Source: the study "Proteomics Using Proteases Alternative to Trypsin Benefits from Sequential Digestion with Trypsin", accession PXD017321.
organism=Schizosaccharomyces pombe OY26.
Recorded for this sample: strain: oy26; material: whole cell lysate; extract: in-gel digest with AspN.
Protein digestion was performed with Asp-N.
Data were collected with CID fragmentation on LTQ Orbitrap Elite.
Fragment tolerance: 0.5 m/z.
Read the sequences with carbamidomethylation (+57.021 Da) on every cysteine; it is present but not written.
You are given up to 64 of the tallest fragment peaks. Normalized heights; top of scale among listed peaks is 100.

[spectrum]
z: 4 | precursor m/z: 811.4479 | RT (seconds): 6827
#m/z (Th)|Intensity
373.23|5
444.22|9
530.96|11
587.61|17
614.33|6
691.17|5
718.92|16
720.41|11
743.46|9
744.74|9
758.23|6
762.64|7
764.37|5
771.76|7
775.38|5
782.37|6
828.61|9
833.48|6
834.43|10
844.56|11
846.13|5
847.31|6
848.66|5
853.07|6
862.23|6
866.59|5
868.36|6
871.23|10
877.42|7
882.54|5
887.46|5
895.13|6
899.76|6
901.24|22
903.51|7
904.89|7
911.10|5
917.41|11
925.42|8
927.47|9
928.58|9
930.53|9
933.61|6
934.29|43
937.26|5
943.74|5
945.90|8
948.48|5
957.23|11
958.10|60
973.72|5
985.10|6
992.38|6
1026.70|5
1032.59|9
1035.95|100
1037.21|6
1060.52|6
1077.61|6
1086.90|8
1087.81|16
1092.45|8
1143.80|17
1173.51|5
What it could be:
1. DPTVHGIIVQLPLPAHINEQIITEAVAPEK (confidence 0.99)
Modifications: none; Matched intensity: 45%; Bond coverage: 11 of 29; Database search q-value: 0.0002; Organism: Schizosaccharomyces pombe; Stretches of unproven order: D1-I7, V9-Q10, P12-L13, P14-I21, A25-V26, P28-K30
Ions assigned: 373.23 y3+; 444.22 y4+; 614.33 y6+; 743.46 y7+; 844.56 y8+; 930.53 y17++; 1035.95 y19++; 1092.45 y20++; 720.41 b7+; 833.48 b8+; 1060.52 b10+; 530.96 b10++; 587.61 b11++; 1143.80 b21++; 834.43 b23+++; 934.29 b26+++; 1032.59 a10+; 901.24 b25+++ or b17++